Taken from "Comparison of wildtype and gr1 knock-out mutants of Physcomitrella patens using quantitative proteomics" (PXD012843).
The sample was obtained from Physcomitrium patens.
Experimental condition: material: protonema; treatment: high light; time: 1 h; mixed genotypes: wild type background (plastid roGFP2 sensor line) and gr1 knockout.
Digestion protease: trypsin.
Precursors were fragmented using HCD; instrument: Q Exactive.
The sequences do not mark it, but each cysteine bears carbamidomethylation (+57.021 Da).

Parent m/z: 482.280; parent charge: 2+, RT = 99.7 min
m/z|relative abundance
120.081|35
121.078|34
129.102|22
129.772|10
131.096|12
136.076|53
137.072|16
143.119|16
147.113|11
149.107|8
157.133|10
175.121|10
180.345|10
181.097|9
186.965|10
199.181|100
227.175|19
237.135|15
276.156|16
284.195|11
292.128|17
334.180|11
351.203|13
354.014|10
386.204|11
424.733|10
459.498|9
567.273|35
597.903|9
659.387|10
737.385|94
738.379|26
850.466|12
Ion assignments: y1-H2O 129.102, Imm-Y 136.076, y1 147.113, a2 199.181, b2 227.175, y2 276.156, b3 284.195, int. YQ 292.128, y3-H2O 386.204, y4 567.273, y6 737.385, y7 850.466
Leading candidate: LLGIYQEK [99%]
Molecular formula: C45H74N10O13 | Calculated monoisotopic mass: 962.5437 Da | Cleavages seen: 6 of 7 | Measured neutral mass: 962.545 Da | Order not shown by the fragments: Y5-Q6